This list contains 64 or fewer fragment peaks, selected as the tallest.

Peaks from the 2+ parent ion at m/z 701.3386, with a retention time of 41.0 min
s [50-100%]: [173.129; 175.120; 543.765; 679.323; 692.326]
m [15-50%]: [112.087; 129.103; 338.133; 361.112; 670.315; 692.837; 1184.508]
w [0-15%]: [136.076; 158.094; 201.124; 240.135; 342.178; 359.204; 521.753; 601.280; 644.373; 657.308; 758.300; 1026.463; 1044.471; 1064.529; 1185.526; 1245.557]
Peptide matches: {"TVDSGFELATPSR with a sodium ion in place of a proton (+21.982 Da) (unlocalised)": 0.40}
Observed mass: 1400.663 Da
Marked peaks: 173.129 is a(2)+ | 175.120 is y(1)+ | 692.326 is precursor-H2O++ | 338.133 is b(3)+ | 1184.508 is y(11)-NH3+ | 112.087 is immonium R-NH3 | 644.373 is y(6)+ | 342.178 is y(3)-NH3+ | 201.124 is b(2)+ | 1064.529 is y(10)+ | 359.204 is y(3)+ | 158.094 is y(1)-NH3+ | 601.280 is y(11)++ | 758.300 is b(7)+

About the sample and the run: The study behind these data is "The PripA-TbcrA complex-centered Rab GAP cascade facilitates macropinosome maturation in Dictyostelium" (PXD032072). The sample under study is from Dictyostelium discoideum. The proteins were cleaved with trypsin. The peptide ions were fragmented by HCD; the mass spectrometer was Q Exactive.